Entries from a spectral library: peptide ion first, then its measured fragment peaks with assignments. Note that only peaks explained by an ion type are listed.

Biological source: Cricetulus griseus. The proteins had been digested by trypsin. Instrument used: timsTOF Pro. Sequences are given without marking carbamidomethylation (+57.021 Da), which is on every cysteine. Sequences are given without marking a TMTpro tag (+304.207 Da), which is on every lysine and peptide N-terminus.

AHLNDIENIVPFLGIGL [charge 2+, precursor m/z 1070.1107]
120.080=8 imm. F
171.112=17 y2-H2O
415.232=13 PFLG internal
472.307=6 y5
716.432=70 y7
760.930=11 b11^2+
815.499=10 y8
890.997=5 b13^2+
968.540=4 b6
1061.106=5 parent-H2O^2+
1183.630=5 a8
1211.637=68 b8
1324.730=81 b9
1423.778=100 b10
1667.904=13 b12
1838.017=17 b14
1951.108=8 b15
Confidence: 0.99

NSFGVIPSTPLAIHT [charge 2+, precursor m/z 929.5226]
110.072=17 imm. H
120.083=3 imm. F
239.114=1 y2-H2O
257.122=2 y2
651.383=4 y6
653.361=2 b3
710.379=2 b4
752.421=1 y7
809.446=8 b5
922.530=18 b6
936.512=4 y9
1207.671=2 b9
1286.702=1 b10-H2O
1738.981=3 b14
1858.038=100 parent
Confidence: 0.99

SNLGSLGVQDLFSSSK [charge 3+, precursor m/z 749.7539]
120.082=71 imm. F
171.111=6 LG internal
305.215=5 cleaved tag
313.195=14 y3^2+
357.179=3 QDL internal
392.246=4 b1
400.183=8 GVQD internal
451.321=17 y1
506.288=23 b2
538.350=32 y2
591.380=5 a3
619.371=27 b3
625.384=43 y3
676.394=41 b4
694.403=4 y4-H2O
712.414=85 y4
735.433=11 a5
745.412=47 b5-H2O
763.426=90 b5
858.496=17 b6-H2O
859.484=57 y5
876.510=53 b6
933.534=100 b7
972.569=7 y6
1032.597=30 b8
1257.665=7 b10-H2O
1275.680=9 b10
Confidence: 0.99